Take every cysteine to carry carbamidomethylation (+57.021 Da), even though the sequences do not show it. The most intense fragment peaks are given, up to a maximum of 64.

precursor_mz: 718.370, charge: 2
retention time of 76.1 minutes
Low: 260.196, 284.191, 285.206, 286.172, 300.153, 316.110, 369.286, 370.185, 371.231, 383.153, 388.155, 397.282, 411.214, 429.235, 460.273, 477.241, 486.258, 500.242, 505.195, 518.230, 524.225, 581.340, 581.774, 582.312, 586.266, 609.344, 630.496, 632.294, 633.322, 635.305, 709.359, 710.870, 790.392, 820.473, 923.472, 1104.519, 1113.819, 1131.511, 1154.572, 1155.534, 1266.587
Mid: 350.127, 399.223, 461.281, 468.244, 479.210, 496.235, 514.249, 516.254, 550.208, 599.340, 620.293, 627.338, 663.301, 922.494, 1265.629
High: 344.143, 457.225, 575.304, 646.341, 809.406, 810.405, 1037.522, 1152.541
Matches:
- GLLN(+0.98)DIYADAEIK [99%]
Bond coverage: 9 of 12 | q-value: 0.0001 | Residues the ladder does not order: G1-L2, A10-E11, I12-K13
Matched peaks:
y7: 809.406
y6: 646.341
y10: 1152.541
int. LN(+0.98)D: 344.143
y9: 1037.522
y5: 575.304
b5: 514.249
b5-H2O: 496.235
y11: 1265.629
a6: 599.340
b6: 627.338
b4: 399.223
y8: 922.494
y4: 460.273
y3-H2O: 371.231
b7: 790.392
a5: 486.258
parent-H2O^2: 709.359
y11^2: 633.322
y2: 260.196

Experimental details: The analysed material came from Flavobacterium johnsoniae. Recorded for this sample: medium: CYE medium. Digestion of the proteins employed trypsin. The measurements were made on timsTOF Pro.